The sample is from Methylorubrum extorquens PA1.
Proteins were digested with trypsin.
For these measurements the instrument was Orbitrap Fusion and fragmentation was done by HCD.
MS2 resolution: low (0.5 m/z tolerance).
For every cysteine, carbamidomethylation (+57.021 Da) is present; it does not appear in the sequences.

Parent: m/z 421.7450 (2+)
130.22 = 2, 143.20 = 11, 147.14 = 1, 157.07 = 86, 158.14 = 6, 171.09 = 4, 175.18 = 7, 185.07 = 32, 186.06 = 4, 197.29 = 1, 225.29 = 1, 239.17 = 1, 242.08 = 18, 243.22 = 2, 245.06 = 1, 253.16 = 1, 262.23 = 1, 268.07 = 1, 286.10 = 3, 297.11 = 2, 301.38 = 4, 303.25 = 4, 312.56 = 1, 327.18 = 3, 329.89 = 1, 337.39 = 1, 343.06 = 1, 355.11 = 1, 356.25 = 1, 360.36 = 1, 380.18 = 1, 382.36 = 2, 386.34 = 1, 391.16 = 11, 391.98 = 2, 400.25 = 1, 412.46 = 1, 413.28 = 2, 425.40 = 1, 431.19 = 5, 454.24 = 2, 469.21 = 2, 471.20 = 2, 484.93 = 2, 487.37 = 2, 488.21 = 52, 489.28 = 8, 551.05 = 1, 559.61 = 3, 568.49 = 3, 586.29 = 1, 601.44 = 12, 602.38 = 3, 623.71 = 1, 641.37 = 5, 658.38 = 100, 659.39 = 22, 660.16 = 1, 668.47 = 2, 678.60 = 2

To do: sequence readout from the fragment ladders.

Precursor record: m/z 421.7450 | charge 2+ | neutral mass 841.475 Da.

y ions: C-terminus first, starting mass water plus a proton (19.018):
y1 175.18: +156.16 = R
y2 303.25: +128.07 = K/Q
y3 431.19: +127.94 = K/Q
y4 488.21: +57.02 = G
y5 601.44: +113.23 = L/I
y6 658.38: +56.94 = G
Final y -> MH+: 184.10 = a gap that fits A + L/I, or P + S (order open)

From a start of one proton (1.007), the b ions read from the N-terminal end:
b2 185.07: +184.06 = a gap that fits A + L/I, or P + S (order open)
b3 242.08: +57.01 = G
b ion 668.47: +426.39 = a gap, not read here
MH+ minus water minus the last b ion: 156.00 = R

These steps get as far as [gap 184.06]GLG(K/Q)(K/Q)R, leaving the gaps open. Mass does not tell L from I, so L stands for either.

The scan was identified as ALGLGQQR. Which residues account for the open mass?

- AL: calculated 184.121, observed 184.06
Whole peptide: calculated 841.477 Da, measured 841.475.

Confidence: high, 99%
Annotation: a2 (157.07), y1 (175.18), b2 (185.07), b3 (242.08), y2-17 (286.10), y5^2 (301.38), y2 (303.25), a4 (327.18), y3 (431.19), y4-17 (471.20), y4 (488.21), y4 M+1 (489.28), y5 (601.44), y5 M+1 (602.38), y6-17 (641.37), y6 (658.38), y6 M+1 (659.39), b7 (668.47)